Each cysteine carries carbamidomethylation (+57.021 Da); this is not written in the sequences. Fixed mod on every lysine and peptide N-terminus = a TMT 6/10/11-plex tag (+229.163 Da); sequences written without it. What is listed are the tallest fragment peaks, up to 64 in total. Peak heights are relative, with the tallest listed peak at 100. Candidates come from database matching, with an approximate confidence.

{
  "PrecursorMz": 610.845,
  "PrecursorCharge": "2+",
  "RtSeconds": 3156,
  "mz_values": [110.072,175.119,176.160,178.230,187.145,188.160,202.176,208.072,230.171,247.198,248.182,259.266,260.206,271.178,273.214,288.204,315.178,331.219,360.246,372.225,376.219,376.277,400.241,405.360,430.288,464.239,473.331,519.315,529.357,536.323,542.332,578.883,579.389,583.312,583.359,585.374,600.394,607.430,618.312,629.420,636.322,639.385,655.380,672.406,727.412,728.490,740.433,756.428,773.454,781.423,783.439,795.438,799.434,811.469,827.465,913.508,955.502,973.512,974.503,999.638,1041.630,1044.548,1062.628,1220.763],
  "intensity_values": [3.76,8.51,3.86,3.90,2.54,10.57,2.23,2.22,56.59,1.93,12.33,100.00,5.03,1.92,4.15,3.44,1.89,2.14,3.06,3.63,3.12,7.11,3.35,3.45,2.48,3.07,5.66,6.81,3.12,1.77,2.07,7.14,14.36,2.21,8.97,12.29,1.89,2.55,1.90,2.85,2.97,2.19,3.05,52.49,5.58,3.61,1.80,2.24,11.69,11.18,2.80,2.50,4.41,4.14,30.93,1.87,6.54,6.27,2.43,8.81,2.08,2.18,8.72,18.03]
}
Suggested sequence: W[Dioxidation]TSPVTIR 0.90
Modifications: dioxidation on W1 | Cleavages seen: 5 of 7 | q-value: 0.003 | Source protein: Pyruvate dehydrogenase E1 component subunit beta (pdhB, P21882) | Location: 109-116 | Neutral mass: 1219.675 Da
Peak assignments:
mz,ion
175.12,y(1)
288.20,y(2)
585.37,y(5)
672.41,y(6)
773.45,y(7)
636.32,b(3)
271.18,y(2)-NH3
372.23,y(3)-NH3
655.38,y(6)-NH3
756.43,y(7)-NH3
618.31,b(3)-H2O
230.17,intact tag

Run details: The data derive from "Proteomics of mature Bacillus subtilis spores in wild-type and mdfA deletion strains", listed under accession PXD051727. The sample derives from Bacillus subtilis PY79. Proteolytic enzyme: trypsin. These spectra were measured on Orbitrap Fusion.